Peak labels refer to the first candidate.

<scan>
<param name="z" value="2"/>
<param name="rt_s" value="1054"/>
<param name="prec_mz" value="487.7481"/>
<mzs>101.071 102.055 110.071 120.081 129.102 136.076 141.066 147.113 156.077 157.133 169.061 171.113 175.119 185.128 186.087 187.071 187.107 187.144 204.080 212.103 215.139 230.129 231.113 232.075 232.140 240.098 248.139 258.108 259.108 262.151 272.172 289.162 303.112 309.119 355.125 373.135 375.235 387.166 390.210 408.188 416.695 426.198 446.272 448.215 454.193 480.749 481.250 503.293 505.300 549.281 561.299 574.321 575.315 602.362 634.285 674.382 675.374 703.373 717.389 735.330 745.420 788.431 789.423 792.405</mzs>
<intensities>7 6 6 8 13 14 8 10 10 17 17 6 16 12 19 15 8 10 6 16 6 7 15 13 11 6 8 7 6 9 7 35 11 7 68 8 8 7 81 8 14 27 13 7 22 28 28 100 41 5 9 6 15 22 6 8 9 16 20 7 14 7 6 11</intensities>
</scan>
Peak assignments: 175.119 y1; 232.140 y2; 289.162 y3; 390.210 y4; 503.293 y5; 602.362 y6; 717.389 y7; 788.431 y8; 187.071 b2; 258.108 b3; 373.135 b4; 169.061 b2-18; 240.098 b3-18; 355.125 b4-18; 454.193 b5-18; 102.055 a1; 187.144 internal-LT-28; 215.139 internal-LT
Leading candidate: EGADVLTGGR
Probability correct: 99%
Modifications: none
Monoisotopic mass: 973.4829 Da
Explained intensity: 46%
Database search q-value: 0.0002
Species: Escherichia coli
Neutral mass: 973.482 Da
Residues whose order the peaks leave open: E1-G2

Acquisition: Material from Escherichia coli was analysed. Sample details: material: cells; medium: M9 minimal medium with glucose; extract: TCA-acetone protein extract, FASP tryptic digest; treatment: 13C-glucose labelling; dose: 5% 13C atom abundance. The protein sample was treated with trypsin for digestion. Spectra were acquired by HCD fragmentation; the instrument was Orbitrap Fusion.